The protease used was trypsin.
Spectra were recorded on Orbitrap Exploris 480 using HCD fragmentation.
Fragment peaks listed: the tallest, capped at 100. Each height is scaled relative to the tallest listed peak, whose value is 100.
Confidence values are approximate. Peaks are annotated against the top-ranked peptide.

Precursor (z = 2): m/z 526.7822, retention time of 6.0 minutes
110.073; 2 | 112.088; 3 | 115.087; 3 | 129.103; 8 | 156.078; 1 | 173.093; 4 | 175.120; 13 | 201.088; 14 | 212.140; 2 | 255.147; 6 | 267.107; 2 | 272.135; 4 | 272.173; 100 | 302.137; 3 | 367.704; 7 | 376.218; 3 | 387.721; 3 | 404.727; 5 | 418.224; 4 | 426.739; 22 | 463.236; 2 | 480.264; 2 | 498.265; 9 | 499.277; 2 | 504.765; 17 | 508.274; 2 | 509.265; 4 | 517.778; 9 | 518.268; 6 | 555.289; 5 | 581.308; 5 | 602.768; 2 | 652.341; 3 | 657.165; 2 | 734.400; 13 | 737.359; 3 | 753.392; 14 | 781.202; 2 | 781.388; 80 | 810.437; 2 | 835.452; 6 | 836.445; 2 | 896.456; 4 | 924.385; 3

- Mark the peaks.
  y1 +R at 175.120, y2 +P at 272.173, y4 +PE at 498.265, y6 2+ +PR at 376.218, y7 2+ +T at 426.739, b2 +AE at 201.088, b3 +T at 302.137, b5 +PR at 555.289, b6 +P at 652.341, b7 +E at 781.388, y2-NH3 at 255.147, y4-H2O at 480.264, y6-NH3 at 734.400, y6-NH3 2+ at 367.704, y7-NH3 at 835.452, y7-NH3 2+ at 418.224, a2 at 173.093, a7 at 753.392, parent-H2O 2+ at 517.778, parent-NH3 2+ at 518.268, immonium R-NH3 at 112.088

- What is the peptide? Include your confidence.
  AETPRPEPR
Assignment confidence: confident

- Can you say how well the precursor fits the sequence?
  The mass error is +8.3 ppm, as the calculated m/z is 526.7778.